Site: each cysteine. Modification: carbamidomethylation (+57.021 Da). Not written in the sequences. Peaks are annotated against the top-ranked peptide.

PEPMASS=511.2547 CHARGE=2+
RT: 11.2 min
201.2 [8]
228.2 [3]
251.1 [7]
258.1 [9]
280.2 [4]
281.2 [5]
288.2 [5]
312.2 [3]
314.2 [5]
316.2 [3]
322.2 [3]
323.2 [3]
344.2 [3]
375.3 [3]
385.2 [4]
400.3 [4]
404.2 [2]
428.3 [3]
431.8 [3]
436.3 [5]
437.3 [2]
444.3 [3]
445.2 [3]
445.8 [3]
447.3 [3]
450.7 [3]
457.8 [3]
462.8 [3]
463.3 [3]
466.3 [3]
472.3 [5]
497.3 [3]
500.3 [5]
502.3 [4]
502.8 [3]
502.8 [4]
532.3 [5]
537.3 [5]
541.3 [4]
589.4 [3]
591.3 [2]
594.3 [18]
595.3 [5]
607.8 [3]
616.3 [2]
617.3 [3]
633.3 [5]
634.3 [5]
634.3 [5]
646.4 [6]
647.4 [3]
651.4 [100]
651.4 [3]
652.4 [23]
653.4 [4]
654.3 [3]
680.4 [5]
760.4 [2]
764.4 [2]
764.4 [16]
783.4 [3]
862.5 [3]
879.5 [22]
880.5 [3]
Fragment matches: 322.2: y(2) | 436.3: y(3) | 537.3: y(4) | 594.3: y(5) | 651.4: y(6) | 764.4: y(7) | 879.5: y(8) | 258.1: b(3) | 428.3: b(5) | 633.3: y(6)-H2O | 634.3: y(6)-NH3 | 862.5: y(8)-NH3 | 595.3: y(5) isotope | 880.5: y(8) isotope
Best candidate: AADLGGTNFR (0.99)
PTMs: none
Matched intensity: 50%
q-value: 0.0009
From protein: Glucokinase-1 (GLK1, P17709)
Observed mass: 1020.495 Da

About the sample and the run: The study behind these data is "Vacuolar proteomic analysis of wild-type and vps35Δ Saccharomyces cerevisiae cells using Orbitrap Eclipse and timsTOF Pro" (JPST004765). Biological source: Saccharomyces cerevisiae. Sample details: strain: BY4741; material: isolated vacuoles; genotype: vps35 deletion; time: stationary phase. For digestion, trypsin was used. Expect fragment mass errors of up to 0.5 m/z.